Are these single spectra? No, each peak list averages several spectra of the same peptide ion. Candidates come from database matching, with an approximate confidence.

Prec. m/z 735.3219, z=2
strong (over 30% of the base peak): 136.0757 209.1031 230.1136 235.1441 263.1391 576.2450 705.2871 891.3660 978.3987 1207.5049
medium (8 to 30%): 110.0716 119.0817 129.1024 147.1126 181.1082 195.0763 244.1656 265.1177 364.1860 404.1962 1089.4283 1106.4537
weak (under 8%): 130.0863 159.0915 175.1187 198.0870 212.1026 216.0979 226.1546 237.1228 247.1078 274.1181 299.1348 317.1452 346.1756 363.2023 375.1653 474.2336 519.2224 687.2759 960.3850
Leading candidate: VYTQSWEGDC(+57.02)PK, almost certain
Elemental formula: C64H92N16O22S
Share of listed intensity explained: 85%
Bonds covered: 10 of 11
Organism: Escherichia coli
Residues the ladder does not order: V1-Y2
Annotated peaks: y1-H2O (129.1024) | y1-NH3 (130.0863) | immonium Y (136.0757) | y1 (147.1126) | immonium W (159.0915) | internal QS-H2O (198.0870) | internal TQ-H2O (212.1026) | internal QS (216.0979) | y2-H2O (226.1546) | internal TQ (230.1136) | a2 (235.1441) | internal YT-CO (237.1228) | y2 (244.1656) | internal YT-H2O (247.1078) | b2 (263.1391) | internal YT (265.1177) | internal SW (274.1181) | internal TQS-H2O (299.1348) | internal TQS (317.1452) | b3-H2O (346.1756) | b3 (364.1860) | y3 (404.1962) | b4-H2O (474.2336) | y4 (519.2224) | y5 (576.2450) | y6-H2O (687.2759) | y6 (705.2871) | y7 (891.3660) | y8-H2O (960.3850) | y8 (978.3987) | y9-NH3 (1089.4283) | y9 (1106.4537) | y10 (1207.5049)

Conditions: Biological source: Escherichia coli. The fragmentation method was HCD.